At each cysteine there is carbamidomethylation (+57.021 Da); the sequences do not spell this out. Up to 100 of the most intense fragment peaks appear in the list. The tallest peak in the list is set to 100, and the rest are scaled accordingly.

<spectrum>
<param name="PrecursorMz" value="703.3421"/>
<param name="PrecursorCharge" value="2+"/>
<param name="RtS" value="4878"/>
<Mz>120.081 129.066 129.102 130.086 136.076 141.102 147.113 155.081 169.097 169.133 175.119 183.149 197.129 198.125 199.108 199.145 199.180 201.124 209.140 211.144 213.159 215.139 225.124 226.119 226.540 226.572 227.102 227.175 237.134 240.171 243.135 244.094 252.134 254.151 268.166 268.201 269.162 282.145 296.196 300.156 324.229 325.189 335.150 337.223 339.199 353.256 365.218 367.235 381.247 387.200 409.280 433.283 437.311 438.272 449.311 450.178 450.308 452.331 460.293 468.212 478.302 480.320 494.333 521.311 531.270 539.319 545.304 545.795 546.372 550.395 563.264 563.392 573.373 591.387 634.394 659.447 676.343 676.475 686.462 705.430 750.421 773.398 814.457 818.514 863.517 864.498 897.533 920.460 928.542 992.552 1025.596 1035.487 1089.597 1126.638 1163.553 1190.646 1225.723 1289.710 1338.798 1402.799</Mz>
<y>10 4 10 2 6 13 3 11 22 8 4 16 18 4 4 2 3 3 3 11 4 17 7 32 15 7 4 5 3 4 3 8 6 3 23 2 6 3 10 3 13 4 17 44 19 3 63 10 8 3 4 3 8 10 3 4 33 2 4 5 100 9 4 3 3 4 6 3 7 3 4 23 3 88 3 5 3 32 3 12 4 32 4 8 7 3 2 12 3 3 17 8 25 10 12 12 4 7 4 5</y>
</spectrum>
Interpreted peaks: 175.119 y1 +R, 335.150 y2 +C, 450.178 y3 +D, 563.264 y4 +I, 676.343 y5 +I, 773.398 y6 +P, 387.200 y6(2+), 920.460 y7 +F, 1035.487 y8 +D, 1163.553 y10 +GA, 243.135 b2 +EL, 300.156 b3 +G, 225.124 b2-H2O, 282.145 b3-H2O, 468.212 b5-H2O, 215.139 a2, 120.081 imm. F
Ranking:
- ELGADFPIIDCR, probability 90%
Modifications: only the fixed ones
Chemical formula: C61H96N16O20S
Mass error: -0.8 ppm
Explained intensity: 14%
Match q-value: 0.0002
Source protein: Phosphate butyryltransferase (CBS1_07980, A0ABX5QTS6)
Location: 58-69
Organism: Fervidobacterium changbaicum
Order not shown by the fragments: E1-L2
Probably mixed in: APVVLPQIVTPELTNM(ox)LKK/3 at m/z 703.08, with 147.113 y1, 169.097 b2, 268.166 b3, 367.235 b4, 480.320 b5, 705.430 b7, 750.421 y6, 818.514 b8, 992.552 y8, 1089.597 y9, 1190.646 y10, 1289.710 y11, 1402.799 y12

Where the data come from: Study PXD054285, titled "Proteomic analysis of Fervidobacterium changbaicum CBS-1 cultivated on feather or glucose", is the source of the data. The analysed material came from Fervidobacterium changbaicum. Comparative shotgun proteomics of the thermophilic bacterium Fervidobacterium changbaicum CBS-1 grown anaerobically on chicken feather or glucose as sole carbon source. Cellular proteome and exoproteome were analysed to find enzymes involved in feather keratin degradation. Sample conditions: strain: CBS-1; genome: CP026721. Proteolytic enzyme: trypsin. Analysis was carried out on Orbitrap Exploris 480.